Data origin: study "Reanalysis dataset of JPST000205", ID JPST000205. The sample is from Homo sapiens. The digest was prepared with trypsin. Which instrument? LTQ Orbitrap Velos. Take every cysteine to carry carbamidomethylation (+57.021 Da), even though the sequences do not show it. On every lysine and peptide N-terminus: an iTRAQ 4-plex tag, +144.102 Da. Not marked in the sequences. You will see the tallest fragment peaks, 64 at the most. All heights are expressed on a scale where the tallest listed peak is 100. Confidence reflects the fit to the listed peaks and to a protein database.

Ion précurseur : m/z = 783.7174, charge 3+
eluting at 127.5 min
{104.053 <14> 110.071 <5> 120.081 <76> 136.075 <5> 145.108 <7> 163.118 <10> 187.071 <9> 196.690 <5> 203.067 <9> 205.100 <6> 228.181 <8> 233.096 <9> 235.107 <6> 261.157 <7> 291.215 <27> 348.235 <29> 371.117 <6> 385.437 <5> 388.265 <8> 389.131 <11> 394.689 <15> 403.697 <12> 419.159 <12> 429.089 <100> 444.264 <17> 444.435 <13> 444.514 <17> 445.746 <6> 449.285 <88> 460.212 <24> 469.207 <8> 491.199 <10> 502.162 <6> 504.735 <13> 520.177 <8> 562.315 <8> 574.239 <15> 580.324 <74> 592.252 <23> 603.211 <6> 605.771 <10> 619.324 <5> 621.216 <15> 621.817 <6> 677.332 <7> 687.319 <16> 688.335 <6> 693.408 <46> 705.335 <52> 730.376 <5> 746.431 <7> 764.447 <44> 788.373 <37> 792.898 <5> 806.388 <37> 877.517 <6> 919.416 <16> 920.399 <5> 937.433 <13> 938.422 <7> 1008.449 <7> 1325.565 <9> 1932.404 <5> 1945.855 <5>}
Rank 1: ADCTITMADSDFLALMTGK
Confidence: 99%
Could also be: none in contention
Modifications: only the fixed ones
Formula: C94[13C]6H165N23[15N]2O33S3
Precursor error: -0.1 ppm
Matched intensity: 65%
Backbone bonds with an ion: 14 of 18
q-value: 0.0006
Protein match: Sterol carrier protein 2 (SCP2, P22307)
Species: Homo sapiens
Measured neutral mass: 2348.130 Da
Residues whose order the peaks leave open: A1-C3, D9-D11
Assigned peaks: 291.22 y1, 348.24 y2, 449.29 y3, 580.32 y4, 693.41 y5, 764.45 y6, 877.52 y7, 491.20 b3, 592.25 b4, 705.34 b5, 806.39 b6, 937.43 b7, 1008.45 b8, 1325.57 b11, 562.32 y4-H2O, 746.43 y6-H2O, 574.24 b4-H2O, 687.32 b5-H2O, 788.37 b6-H2O, 919.42 b7-H2O, 187.07 internal AD, 203.07 internal DS, 205.10 internal TM-CO, 233.10 internal TM, 389.13 internal ADSD, 419.16 internal TMAD, 104.05 M immonium, 120.08 F immonium, 145.11 intact tag